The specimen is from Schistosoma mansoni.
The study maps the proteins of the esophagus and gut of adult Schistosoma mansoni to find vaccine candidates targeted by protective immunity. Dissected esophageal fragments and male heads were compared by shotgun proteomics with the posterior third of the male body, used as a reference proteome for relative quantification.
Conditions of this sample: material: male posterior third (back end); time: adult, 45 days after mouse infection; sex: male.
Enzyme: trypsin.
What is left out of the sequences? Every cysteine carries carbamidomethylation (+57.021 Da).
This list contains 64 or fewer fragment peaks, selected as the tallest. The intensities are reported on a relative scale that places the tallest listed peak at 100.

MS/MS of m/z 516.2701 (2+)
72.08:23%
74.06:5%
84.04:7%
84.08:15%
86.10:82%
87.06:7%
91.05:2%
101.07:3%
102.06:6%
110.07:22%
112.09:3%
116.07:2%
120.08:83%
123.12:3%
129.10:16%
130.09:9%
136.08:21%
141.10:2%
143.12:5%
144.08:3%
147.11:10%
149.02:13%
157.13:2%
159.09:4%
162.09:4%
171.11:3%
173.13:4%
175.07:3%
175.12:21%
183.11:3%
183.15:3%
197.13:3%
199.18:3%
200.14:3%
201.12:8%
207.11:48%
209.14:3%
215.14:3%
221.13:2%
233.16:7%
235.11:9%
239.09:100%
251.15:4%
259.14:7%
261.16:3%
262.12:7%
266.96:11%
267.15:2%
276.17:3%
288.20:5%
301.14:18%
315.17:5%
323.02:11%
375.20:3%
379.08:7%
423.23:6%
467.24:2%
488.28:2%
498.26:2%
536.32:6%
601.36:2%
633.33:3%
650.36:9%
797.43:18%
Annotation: 74.06 = imm(T) | 86.10 = imm(L/I) | 87.06 = imm(N) | 112.09 = imm(R-NH3) | 120.08 = imm(F) | 175.12 = y1 | 207.11 = a2 | 233.16 = int. LF-CO | 235.11 = b2 | 259.14 = y2-NH3 | 261.16 = int. LF | 262.12 = int. FN | 276.17 = y2 | 375.20 = int. FNL | 423.23 = y3 | 536.32 = y4 | 633.33 = y5-NH3 | 650.36 = y5 | 797.43 = y6
Leading candidate: SFFNLFTR - 99%
Calculated mass: 1030.5236 Da
Protein: CMP/dCMP-type deaminase domain-containing protein (A0A5K4FBJ3)
Protein positions: 74-81
Residues the ladder does not order: S1-F2